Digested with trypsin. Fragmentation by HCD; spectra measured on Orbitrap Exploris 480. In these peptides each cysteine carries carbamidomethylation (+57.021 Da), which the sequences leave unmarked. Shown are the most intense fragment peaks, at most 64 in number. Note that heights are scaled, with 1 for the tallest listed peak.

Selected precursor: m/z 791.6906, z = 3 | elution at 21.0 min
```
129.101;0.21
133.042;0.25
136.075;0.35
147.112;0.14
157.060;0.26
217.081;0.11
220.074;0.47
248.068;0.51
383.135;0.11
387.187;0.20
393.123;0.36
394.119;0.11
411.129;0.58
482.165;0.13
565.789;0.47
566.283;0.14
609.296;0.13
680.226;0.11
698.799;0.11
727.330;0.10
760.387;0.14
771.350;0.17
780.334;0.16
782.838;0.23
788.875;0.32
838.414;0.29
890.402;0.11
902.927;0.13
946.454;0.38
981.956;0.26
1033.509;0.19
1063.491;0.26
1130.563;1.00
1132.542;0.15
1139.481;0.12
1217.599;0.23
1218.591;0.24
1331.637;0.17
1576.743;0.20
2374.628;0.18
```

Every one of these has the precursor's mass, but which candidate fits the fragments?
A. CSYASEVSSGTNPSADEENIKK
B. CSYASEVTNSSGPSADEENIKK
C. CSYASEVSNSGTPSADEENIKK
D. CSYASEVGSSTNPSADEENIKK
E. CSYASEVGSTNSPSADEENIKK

E; CSYASEVGSTNSPSADEENIKK. b and y ions with a match: 14 for A, 14 for B, 14 for C, 14 for D and 17 for E.

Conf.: 99%
Annotation: 1130.563 y10; 411.129 b3; 248.068 b2; 220.074 a2; 565.789 y10 2+; 946.454 y18 2+; 393.123 b3-H2O; 136.075 immonium Y; 788.875 y15 2+; 838.414 y16 2+; 981.956 y19 2+; 1063.491 y20 2+; 133.042 a1; 1217.599 y11; 129.101 y1-H2O; 387.187 internal ASEV; 1576.743 y15; 1033.509 y9; 1331.637 y12; 147.112 y1; 902.927 y17 2+; 482.165 b4; 609.296 y11 2+; 217.081 internal SE; 680.226 b6-H2O; 383.135 a3